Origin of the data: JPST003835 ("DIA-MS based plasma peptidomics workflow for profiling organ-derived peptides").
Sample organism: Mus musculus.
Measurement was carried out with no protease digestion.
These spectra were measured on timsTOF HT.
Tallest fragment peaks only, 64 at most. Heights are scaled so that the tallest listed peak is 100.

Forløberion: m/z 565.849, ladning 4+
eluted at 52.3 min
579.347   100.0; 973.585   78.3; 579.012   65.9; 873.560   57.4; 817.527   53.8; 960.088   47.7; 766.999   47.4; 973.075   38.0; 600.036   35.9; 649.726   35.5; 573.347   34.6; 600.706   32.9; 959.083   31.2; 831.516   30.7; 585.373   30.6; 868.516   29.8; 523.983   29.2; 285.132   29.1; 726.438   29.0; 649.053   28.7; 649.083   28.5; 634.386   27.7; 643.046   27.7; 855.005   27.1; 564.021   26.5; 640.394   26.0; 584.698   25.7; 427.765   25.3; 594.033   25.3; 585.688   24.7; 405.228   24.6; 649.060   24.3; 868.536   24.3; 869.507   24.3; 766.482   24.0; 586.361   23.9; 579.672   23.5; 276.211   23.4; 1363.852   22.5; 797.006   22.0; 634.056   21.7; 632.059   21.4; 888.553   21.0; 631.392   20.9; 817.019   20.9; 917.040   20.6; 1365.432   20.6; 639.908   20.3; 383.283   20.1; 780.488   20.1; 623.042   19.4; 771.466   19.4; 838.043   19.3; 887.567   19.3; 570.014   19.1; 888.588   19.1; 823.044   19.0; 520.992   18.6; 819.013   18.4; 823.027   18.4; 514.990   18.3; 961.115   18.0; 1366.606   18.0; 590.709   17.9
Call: FHTAPVRSLFLLRPVPILLA, 60%
Ions assigned:
b2 285.132
b7++ 405.228
b15+++ 579.012
b15+++ 13C 579.347
b17+++ 649.053
b17++ 973.075
b17++ 13C 973.585